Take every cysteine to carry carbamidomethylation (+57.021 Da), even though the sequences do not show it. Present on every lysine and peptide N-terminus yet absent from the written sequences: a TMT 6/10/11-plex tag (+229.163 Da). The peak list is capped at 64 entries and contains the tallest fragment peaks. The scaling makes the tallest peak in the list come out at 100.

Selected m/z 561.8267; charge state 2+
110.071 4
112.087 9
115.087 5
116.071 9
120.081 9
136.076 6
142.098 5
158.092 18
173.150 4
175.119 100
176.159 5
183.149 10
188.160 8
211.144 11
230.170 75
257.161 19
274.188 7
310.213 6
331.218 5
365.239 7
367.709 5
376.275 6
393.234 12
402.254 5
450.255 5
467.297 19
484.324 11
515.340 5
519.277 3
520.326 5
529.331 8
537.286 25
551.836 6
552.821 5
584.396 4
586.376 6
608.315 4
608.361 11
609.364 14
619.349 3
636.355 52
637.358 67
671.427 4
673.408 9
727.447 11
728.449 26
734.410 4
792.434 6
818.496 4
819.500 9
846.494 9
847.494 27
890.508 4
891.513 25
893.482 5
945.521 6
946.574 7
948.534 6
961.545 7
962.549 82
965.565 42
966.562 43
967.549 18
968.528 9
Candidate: TAIASFAGR
Conf.: 0.99
PTMs: only the fixed ones | Elemental formula: C47[13C]4H84N13[15N]O14 | Precursor mass error: -0.7 ppm | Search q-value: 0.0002 | Precursor neutral mass: 1121.639 Da | Residues whose order the peaks leave open: F6-A7
Peak labels: 112.09 imm(R-NH3) | 120.08 imm(F) | 158.09 y(1)-NH3 | 175.12 y(1) | 230.17 cleaved tag | 331.22 b(1) | 402.25 b(2) | 515.34 b(3) | 552.82 prec-H2O++ | 586.38 b(4) | 608.32 y(6) | 673.41 b(5) | 792.43 y(8) | 891.51 b(7) | 948.53 b(8)
Probably mixed in: YGSVPIVR, 2+, precursor 560.34. Ions: 274.19 y(2) | 450.26 b(2) | 484.32 y(4) | 537.29 b(3) | 636.36 b(4) | 727.45 y(7) | 846.49 b(6)

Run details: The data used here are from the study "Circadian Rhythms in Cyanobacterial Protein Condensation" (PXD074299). Sampled organism(s): Synechococcus elongatus PCC 7942 = FACHB-805. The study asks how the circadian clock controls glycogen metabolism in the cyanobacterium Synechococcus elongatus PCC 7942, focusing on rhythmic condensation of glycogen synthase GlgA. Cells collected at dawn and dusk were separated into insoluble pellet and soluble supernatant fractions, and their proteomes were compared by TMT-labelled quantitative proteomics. Sample conditions: strain: PCC 7942; time: dusk; extract: insoluble pellet fraction. Digested with trypsin. The spectra come from Orbitrap Fusion Lumos, and fragmentation was by HCD.